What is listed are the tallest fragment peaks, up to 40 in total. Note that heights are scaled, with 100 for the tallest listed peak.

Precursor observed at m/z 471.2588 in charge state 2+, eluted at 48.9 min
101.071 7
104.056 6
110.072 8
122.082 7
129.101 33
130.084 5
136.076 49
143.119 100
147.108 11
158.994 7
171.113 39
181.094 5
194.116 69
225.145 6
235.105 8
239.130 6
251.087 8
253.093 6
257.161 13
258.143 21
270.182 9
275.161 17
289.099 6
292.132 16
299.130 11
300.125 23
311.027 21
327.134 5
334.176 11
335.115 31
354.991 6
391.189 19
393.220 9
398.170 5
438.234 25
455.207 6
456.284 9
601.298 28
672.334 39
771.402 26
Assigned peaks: 438.234 (y3+ +YQK), 601.298 (y4+ +Y), 672.334 (y5+ +A), 771.402 (y6+ +V), 171.113 (b2+ +GI), 270.182 (b3+ +V), 129.101 (y1-H2O+), 130.084 (y1-NH3+), 257.161 (y2-H2O+), 258.143 (y2-NH3+), 143.119 (a2+), 235.105 (AY internal), 292.132 (YQ internal), 327.134 (YY internal), 334.176 (VAY internal), 398.170 (AYY internal), 101.071 (imm. Q), 136.076 (imm. Y)
Call: GIVAYYQK 0.99
Modifications: none
Formula: C45H68N10O12
Monoisotopic mass: 940.5018 Da
Mass error: +1.3 ppm
Bonds covered: 4 of 7
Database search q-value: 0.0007

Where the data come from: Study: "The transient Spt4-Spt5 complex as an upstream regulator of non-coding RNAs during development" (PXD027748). Organism(s): Paramecium tetraurelia. The sample: material: whole-cell extract; time: beginning of sexual cycle (meiosis); medium: WGP medium, then starved; extract: anti-FLAG immunoprecipitate. The proteins underwent trypsin digestion. The instrument in this experiment was Q Exactive.